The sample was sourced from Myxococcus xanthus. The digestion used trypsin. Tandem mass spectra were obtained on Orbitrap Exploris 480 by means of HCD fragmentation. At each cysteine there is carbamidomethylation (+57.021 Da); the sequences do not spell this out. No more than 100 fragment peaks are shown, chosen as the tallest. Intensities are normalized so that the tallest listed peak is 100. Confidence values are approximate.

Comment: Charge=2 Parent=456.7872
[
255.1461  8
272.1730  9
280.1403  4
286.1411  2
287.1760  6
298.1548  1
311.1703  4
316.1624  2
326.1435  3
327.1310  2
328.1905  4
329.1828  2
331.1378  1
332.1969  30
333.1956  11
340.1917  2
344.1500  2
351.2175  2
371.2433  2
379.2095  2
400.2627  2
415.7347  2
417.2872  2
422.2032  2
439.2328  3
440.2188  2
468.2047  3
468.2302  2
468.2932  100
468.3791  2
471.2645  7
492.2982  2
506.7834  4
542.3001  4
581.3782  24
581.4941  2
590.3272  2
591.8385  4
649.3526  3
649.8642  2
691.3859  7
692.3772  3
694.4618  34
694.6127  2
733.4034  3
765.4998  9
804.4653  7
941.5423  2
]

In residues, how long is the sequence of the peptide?
8 residues long.

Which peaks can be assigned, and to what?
[(272.17, "y2"), (371.24, "y3"), (468.29, "y4"), (581.38, "y5"), (694.46, "y6"), (765.50, "y7"), (332.20, "b3"), (255.15, "y2-NH3")]

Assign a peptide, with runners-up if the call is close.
{"FALLPVPR": "near certain"}

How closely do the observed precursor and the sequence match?
The calculated m/z is 456.7869, so the error is +0.6 ppm.

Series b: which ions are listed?
b3.

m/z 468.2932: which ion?
m/z 468.2932 is identified as y4, representing the last 4 residues (PVPR), charge 1+.

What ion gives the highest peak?
The peak at m/z 468.2932 comes from y4, that is, the last 4 residues (PVPR), charge 1+.